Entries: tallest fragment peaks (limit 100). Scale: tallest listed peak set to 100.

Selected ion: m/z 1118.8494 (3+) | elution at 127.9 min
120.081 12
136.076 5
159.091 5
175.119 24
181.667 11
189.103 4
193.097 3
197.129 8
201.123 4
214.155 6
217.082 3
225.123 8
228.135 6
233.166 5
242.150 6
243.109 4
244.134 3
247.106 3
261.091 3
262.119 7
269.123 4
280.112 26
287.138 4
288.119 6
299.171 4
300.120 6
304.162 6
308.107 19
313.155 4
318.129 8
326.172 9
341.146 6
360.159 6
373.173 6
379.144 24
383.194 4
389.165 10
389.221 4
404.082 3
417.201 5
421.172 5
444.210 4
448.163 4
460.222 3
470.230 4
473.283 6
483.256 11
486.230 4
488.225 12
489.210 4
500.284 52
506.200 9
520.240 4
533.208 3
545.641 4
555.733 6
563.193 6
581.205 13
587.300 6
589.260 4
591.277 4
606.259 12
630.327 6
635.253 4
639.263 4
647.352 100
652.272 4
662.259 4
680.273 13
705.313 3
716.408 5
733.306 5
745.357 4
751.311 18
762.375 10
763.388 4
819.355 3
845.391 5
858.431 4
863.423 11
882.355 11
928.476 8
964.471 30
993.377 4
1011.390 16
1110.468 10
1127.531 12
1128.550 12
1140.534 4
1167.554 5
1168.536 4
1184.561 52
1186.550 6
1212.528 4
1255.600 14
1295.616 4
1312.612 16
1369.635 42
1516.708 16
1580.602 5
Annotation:
* 175.12 = y1 +R
* 304.16 = y2 +E
* 500.28 = y4 +PV
* 647.35 = y5 +F
* 762.38 = y6 +D
* 863.42 = y7 +T
* 964.47 = y8 +T
* 1127.53 = y9 +Y
* 1184.56 = y10 +G
* 1255.60 = y11 +A
* 1312.61 = y12 +G
* 1369.64 = y13 +G
* 1516.71 = y14 +F
* 308.11 = b2 +C(+57.02)F
* 379.14 = b3 +A
* 581.21 = b5 +SD
* 680.27 = b6 +V
* 751.31 = b7 +A
* 882.36 = b8 +M
* 1011.39 = b9 +E
* 1110.47 = b10 +V
* 287.14 = y2-NH3
* 483.26 = y4-NH3
* 630.33 = y5-NH3
* 745.36 = y6-NH3
* 448.16 = b4-H2O
* 563.19 = b5-H2O
* 662.26 = b6-H2O
* 733.31 = b7-H2O
* 993.38 = b9-H2O
* 280.11 = a2
* 197.13 = internal-PV
* 201.12 = internal-VT
* 214.16 = internal-QL-CO
* 217.08 = internal-TD
* 228.14 = internal-VQ
* 242.15 = internal-QL
* 243.11 = internal-GGAG
* 261.09 = internal-ME
* 262.12 = internal-FGG
* 288.12 = internal-TDA
* 299.17 = internal-AVQ
* 300.12 = internal-TTD-H2O
* 318.13 = internal-TTD
* 326.17 = internal-PVE
* 360.16 = internal-MEV
* 373.17 = internal-ASDV
* 389.17 = internal-TTDA
* 389.22 = internal-QLF
* 417.20 = internal-VTTD
* 421.17 = internal-FASD
* 120.08 = immonium F
* 136.08 = immonium Y
Possible identities:
- C(+57.02)FASDVAMEVTTDAVQLFGGAGYTTDFPVER (99%)
Modified residues: carbamidomethylation on C1
Theoretical neutral mass: 3353.5220 Da
Matched intensity: 75%
Backbone bonds with an ion: 21 of 30
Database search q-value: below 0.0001
Protein: Probable acyl-CoA dehydrogenase FadE25 (fadE25, P9WQG1)
Taxon: Mycobacterium tuberculosis
Stretches of unproven order: C1-F2, S4-D5, T11-L17, P28-V29

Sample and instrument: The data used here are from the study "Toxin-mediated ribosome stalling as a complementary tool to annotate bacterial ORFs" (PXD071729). The analysed material came from Mycobacterium tuberculosis H37Rv. The protein sample was treated with trypsin for digestion. Spectra were acquired on Orbitrap Eclipse.